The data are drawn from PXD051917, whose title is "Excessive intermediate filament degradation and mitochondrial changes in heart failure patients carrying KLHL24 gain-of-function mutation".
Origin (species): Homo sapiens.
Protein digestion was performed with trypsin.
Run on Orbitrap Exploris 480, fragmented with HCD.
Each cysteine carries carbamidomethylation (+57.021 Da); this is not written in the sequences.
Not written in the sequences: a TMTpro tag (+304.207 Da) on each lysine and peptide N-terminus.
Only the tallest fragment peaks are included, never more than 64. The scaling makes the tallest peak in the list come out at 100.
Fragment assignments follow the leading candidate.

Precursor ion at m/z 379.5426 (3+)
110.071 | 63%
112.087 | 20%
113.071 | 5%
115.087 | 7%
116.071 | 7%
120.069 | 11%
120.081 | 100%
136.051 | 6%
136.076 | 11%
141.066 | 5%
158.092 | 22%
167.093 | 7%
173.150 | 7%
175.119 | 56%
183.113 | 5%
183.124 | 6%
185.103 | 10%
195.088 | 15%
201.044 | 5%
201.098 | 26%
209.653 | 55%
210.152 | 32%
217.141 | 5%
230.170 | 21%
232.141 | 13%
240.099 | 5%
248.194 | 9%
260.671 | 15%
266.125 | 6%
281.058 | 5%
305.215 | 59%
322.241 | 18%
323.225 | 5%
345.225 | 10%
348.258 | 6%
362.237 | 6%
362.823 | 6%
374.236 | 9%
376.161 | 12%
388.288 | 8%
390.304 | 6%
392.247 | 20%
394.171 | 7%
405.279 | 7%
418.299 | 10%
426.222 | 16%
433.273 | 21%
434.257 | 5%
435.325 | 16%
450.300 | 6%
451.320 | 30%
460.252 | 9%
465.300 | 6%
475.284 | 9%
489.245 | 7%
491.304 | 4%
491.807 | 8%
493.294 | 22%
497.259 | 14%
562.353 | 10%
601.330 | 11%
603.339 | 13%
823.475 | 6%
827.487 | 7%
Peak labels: y1 = 175.12 | y2 = 232.14 | y3(2+) = 185.10 | y4 = 426.22 | y5 = 497.26 | b1 = 392.25 | b2 = 493.29 | y1-17 = 158.09 | b2-18 = 475.28 | a2 = 465.30 | int AGH = 266.13 | immonium H = 110.07 | immonium R-17 = 112.09 | immonium F = 120.08 | whole tag = 305.22
ID: STFAGHGR
Chance of being right: 0.99
Other contenders: -
Elemental formula: C43[13C]7H78N14[15N]2O14
Monoisotopic mass: 1135.6059 Da
Precursor mass error: +0.1 ppm
Share of listed intensity explained: 45%
Bond coverage: 7 of 7
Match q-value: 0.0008
Protein match: Lysosomal alpha-glucosidase (GAA, P10253)
Residues whose order the peaks leave open: none